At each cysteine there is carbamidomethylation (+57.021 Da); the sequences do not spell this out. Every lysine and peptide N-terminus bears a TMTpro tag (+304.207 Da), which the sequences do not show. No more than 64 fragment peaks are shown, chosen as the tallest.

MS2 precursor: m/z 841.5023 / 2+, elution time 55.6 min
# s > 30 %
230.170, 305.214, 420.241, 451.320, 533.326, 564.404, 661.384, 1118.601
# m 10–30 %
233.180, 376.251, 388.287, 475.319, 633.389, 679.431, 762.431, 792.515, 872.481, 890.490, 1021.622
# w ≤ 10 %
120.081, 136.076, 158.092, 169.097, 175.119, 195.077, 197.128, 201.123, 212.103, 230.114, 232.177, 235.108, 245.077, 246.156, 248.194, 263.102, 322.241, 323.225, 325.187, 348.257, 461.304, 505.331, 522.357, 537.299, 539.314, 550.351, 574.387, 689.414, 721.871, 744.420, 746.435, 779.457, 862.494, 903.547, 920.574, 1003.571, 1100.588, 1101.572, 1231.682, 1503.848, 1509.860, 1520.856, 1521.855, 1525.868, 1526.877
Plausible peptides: {"DLQTQLDLK": "99%"}
Calculated mass: 1680.9907 Da | Error: -0.4 ppm | Matched intensity: 67% | Bonds covered: 8 of 8 | From protein: Golgin subfamily A member 4 (Golga4, Q5U4E6) | Protein positions: 1503-1511
Peak identities: 212.103 QT-H2O internal; 230.114 QT internal; 305.214 tag ion; 420.241 b1; 451.320 y1; 505.331 a2; 533.326 b2; 564.404 y2; 633.389 a3; 661.384 b3; 679.431 y3; 744.420 b4-H2O; 762.431 b4; 792.515 y4; 862.494 a5; 872.481 b5-H2O; 890.490 b5; 903.547 y5-NH3; 920.574 y5; 1003.571 b6; 1021.622 y6; 1100.588 b7-H2O; 1101.572 b7-NH3; 1118.601 b7; 1231.682 b8

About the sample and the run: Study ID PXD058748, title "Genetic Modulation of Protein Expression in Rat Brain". Species: Rattus norvegicus. Experimental condition: material: whole brain. The peptides come from proteins digested with trypsin. The peptide ions were fragmented by HCD; the mass spectrometer was Orbitrap Fusion.